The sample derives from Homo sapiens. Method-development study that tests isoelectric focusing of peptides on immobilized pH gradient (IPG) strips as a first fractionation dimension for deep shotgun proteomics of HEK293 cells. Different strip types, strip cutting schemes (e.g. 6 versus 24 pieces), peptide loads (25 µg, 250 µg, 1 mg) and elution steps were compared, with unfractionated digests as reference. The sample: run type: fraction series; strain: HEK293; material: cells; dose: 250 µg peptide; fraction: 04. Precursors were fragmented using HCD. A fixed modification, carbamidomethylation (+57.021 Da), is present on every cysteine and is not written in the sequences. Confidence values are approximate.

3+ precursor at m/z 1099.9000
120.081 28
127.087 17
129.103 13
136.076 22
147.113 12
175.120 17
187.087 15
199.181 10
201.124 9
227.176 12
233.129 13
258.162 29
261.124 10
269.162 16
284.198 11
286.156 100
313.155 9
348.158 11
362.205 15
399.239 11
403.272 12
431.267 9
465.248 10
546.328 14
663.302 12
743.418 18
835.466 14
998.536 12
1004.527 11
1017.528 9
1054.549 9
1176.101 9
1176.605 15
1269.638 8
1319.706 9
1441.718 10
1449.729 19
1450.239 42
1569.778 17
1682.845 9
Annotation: 147.113 = y1, 362.205 = y3, 546.328 = y5, 1269.638 = y12, 1569.778 = y15, 1682.845 = y16, 1054.549 = y20²⁺, 1176.101 = y22²⁺, 1449.729 = y27²⁺, 286.156 = b2, 399.239 = b3, 129.103 = y1-H2O, 258.162 = a2, 199.181 = int. LL-CO, 201.124 = int. SI, 227.176 = int. LL, 233.129 = int. PY-CO, 261.124 = int. PY, 348.158 = int. PYS, 663.302 = int. PYSSID, 136.076 = Imm-Y, 1176.605 = y22²⁺ isotope, 1450.239 = y27²⁺ isotope
Assignment: VWLPYSSIDQLLQALGENSANSHNIALSQK at M+1
P(correct): 80%
Lower-ranked matches: VWLPYSSIDQ(deam)LLQALGENSANSHNIALSQK, probability 5%
Either deamidation, or the instrument picked a heavier isotope.
Protein match: Nuclear pore complex protein Nup160 (NUP160, Q12769) | Protein positions: 1382-1411 | Organism: Homo sapiens | Measured neutral mass: 3296.678 Da (M+1 peak)